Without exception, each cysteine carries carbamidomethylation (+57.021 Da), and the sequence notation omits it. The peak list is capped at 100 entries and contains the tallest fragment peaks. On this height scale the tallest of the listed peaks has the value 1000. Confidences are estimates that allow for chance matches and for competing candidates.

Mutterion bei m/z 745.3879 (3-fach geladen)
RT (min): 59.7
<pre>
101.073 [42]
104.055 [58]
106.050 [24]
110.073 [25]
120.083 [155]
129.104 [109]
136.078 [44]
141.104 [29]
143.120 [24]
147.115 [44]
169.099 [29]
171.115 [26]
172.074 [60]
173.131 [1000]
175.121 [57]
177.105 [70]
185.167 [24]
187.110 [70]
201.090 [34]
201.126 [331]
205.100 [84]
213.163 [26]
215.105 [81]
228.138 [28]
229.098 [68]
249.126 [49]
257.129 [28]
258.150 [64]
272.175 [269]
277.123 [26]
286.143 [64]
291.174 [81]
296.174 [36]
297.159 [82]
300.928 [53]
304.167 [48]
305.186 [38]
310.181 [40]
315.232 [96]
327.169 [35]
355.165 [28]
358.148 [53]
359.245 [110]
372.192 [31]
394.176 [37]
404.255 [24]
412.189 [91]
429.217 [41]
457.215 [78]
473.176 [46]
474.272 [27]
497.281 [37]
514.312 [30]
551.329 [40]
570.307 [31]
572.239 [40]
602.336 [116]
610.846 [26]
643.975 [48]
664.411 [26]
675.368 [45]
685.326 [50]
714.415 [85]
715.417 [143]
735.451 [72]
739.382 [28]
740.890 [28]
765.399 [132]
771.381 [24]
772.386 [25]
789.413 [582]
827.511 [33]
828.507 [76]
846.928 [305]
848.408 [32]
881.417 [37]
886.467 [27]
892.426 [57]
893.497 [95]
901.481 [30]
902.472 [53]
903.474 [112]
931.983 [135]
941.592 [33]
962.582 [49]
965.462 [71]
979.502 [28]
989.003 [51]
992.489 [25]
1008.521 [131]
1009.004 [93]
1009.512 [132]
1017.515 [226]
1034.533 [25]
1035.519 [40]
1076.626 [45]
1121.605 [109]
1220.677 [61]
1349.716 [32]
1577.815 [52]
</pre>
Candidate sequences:
  SLGNGIDPMEVIDKYGADALR, probability 99%
Modifications: none; Error: +16.5 ppm; Intensity explained: 62%; Cleavages seen: 17 of 20; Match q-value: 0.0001; Stretches of unproven order: S1-L2, G16-A17, A19-L20
Fragment ions:
104.06: immonium M
136.08: immonium Y
143.12: internal-LG-CO
171.12: internal-LG
172.07: internal-GN
173.13: a2+
175.12: y1+
185.17: internal-VI-CO
201.13: b2+
213.16: internal-VI
229.10: internal-GNG
258.15: b3+
355.17: b4-NH3+
358.15: internal-PME
359.25: y3+
372.19: b4+
412.19: b5-NH3+
429.22: b5+
457.22: internal-IDPM
473.18: internal-DPME
474.27: y4+
570.31: internal-PMEVI
602.34: y6+
610.85: y11++
675.37: y12++
739.38: precursor-H2O+++
740.89: y13++
765.40: y7+
789.41: y14++
846.93: y15++
893.50: y8+
903.47: y16++
931.98: y17++
965.46: b19-NH3++
989.00: y18++
1008.52: y9+
1009.00: y19-NH3++
1009.51: y19-NH3++ iso1
1017.52: y19++
1121.61: y10+
1220.68: y11+
1349.72: y12+
1577.82: y14+
Apparently also in the isolation window: DVAENGGIALFVGTK, 2+, precursor 745.91. Ions: y1+ 147.12, b2+ 215.11, b3+ 286.14, y3+ 305.19, y4+ 404.26, y5+ 551.33, y6+ 664.41, y7+ 735.45, y10+ 962.58, y11+ 1076.63

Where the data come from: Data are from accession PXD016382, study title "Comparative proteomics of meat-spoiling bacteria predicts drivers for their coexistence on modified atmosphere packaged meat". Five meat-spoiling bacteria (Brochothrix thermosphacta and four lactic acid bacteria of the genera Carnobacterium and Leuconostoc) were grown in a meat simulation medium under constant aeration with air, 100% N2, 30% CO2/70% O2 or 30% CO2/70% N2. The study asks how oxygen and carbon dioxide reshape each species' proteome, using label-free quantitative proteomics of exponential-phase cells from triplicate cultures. Sample conditions: material: bacterial cells; medium: meat simulation medium; time: exponential growth phase. For digestion, trypsin was used. Instrument: Q Exactive HF-X; fragmentation: HCD.